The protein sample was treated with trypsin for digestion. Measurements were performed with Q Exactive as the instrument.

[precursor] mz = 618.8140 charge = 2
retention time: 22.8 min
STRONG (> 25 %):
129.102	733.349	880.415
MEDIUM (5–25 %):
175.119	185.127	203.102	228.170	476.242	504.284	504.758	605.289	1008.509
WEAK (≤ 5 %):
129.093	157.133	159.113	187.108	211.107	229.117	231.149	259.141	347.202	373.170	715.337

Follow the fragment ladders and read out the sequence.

Precursor record: m/z 618.8140 | charge 2+ | neutral mass 1235.613 Da.

The y-ion series, read from the C-terminus, with a start of 19.018 (water plus a proton):
y1 175.119: +156.101 = R
y3 347.202: +172.083 = perhaps A + T (order unknown)
y4 476.242: +129.040 = E
y5 605.289: +129.047 = E
y6 733.349: +128.060 = Q
y7 880.415: +147.066 = F
y8 1008.509: +128.094 = K
Interval from the last y ion to the full peptide (MH+): 228.11 = perhaps D + L/I, or E + V, or M + P (order unknown)

Stepping through the b ions from the N-terminus, beginning from a proton (1.007):
b2 229.117: +228.110 = perhaps D + L/I, or E + V, or M + P (order unknown)
b4 504.284: +275.167 = perhaps F + K (order unknown)

What the steps support is (228.110 Da)KFQEE(172.083 Da)R; they leave the rest open.

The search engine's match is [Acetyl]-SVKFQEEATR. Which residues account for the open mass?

228.110: [Acetyl]-SV, 228.111 by calculation
172.083: AT, 172.085 by calculation
Peptide mass: 1235.615 Da (calculated).

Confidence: confident
Annotated peaks:
m/z 880.42: y7
m/z 733.35: y6
m/z 504.76: y8²⁺
m/z 1008.51: y8
m/z 605.29: y5
m/z 175.12: y1
m/z 476.24: y4
m/z 228.17: VK internal
m/z 504.28: b4
m/z 211.11: b2-H2O
m/z 715.34: y6-H2O
m/z 347.20: y3
m/z 259.14: y2-NH3
m/z 229.12: b2